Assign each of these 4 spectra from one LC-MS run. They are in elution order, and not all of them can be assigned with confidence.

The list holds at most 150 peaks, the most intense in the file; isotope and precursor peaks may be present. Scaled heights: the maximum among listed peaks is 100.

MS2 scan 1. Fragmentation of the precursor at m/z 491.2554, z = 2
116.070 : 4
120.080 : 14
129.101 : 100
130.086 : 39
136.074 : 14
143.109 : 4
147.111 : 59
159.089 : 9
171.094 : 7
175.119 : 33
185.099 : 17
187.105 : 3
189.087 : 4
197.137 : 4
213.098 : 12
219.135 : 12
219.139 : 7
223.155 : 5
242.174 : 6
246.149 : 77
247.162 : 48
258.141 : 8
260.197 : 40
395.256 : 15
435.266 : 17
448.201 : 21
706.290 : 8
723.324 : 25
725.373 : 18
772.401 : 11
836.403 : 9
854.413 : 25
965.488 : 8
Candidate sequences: unknown
Observed mass: 980.496 Da

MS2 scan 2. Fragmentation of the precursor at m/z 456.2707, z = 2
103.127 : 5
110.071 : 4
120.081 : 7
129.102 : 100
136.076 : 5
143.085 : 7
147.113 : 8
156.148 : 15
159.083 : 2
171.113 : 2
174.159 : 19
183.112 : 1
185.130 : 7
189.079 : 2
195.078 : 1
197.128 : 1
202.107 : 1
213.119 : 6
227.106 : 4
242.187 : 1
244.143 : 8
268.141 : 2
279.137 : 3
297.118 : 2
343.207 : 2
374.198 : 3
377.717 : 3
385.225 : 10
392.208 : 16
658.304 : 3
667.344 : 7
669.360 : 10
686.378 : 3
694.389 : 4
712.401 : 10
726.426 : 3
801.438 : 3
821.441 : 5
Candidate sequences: unknown
Observed mass: 910.527 Da

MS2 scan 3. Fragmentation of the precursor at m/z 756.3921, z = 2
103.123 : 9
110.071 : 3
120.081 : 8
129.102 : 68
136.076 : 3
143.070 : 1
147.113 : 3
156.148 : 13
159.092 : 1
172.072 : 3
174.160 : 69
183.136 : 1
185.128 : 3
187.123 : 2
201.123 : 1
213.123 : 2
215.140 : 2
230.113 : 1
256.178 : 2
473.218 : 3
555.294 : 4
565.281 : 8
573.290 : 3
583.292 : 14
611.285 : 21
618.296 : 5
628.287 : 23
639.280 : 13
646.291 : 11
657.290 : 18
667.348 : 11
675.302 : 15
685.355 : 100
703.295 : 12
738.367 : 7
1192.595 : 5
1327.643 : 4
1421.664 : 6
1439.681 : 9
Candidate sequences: no confident match
Observed mass: 1510.770 Da

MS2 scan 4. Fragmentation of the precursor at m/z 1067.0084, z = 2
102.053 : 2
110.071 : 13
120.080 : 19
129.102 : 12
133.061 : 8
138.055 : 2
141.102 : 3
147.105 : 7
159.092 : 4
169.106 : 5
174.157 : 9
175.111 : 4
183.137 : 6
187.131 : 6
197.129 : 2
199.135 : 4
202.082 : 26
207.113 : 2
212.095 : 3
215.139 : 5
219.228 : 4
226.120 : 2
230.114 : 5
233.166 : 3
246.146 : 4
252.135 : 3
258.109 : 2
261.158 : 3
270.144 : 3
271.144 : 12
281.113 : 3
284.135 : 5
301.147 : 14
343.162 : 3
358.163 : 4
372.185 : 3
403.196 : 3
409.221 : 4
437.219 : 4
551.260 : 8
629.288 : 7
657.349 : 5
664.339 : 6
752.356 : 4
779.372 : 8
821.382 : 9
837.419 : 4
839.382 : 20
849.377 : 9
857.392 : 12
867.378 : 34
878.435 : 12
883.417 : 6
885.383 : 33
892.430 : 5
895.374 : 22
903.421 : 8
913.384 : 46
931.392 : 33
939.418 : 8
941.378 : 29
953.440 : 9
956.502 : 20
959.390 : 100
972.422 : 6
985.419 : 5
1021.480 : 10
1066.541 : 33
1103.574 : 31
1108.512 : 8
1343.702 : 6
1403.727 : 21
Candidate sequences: none found
Observed mass: 2132.002 Da

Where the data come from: Enzyme used for proteolysis: trypsin.